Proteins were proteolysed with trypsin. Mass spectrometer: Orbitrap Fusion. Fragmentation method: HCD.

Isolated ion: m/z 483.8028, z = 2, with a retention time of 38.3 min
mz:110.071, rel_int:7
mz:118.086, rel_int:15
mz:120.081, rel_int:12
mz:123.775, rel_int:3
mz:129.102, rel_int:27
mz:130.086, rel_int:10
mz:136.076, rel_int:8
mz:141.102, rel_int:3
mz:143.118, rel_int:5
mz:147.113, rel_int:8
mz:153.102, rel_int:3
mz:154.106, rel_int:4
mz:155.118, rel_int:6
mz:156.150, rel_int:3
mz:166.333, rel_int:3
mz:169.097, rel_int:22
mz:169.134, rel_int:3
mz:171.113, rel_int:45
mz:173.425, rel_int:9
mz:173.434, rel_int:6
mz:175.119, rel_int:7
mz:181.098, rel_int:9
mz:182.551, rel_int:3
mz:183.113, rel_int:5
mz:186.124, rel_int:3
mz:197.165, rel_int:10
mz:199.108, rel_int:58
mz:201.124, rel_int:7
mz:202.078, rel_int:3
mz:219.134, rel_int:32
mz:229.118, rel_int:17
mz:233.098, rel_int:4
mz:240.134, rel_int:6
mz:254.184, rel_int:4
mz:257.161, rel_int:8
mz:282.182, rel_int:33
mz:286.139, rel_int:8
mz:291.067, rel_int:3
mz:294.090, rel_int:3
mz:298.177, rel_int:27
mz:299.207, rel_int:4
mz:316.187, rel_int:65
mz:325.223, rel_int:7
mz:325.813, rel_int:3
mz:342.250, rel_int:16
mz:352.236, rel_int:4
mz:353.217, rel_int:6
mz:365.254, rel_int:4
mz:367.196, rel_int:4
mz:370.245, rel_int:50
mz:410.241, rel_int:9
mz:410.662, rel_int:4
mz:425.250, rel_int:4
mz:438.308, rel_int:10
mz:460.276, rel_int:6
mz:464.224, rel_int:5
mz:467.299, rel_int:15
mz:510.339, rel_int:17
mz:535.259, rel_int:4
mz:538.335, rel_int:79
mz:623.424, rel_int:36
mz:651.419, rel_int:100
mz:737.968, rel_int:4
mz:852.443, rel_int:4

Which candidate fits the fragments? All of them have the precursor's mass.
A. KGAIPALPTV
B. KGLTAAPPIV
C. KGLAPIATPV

A, that is, KGAIPALPTV.

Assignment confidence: 0.99
What each peak is:
y(1): 118.086
b(2)-NH3: 169.097
int PT-CO: 171.113
int PT-H2O: 181.098
b(2): 186.124
int PT: 199.108
y(2)-H2O: 201.124
y(2): 219.134
b(3)-NH3: 240.134
b(3): 257.161
int AIP: 282.182
y(3)-H2O: 298.177
y(3): 316.187
a(4): 342.250
b(4)-H2O: 352.236
b(4)-NH3: 353.217
b(4): 370.245
b(5): 467.299
a(6): 510.339
b(6): 538.335
a(7): 623.424
b(7): 651.419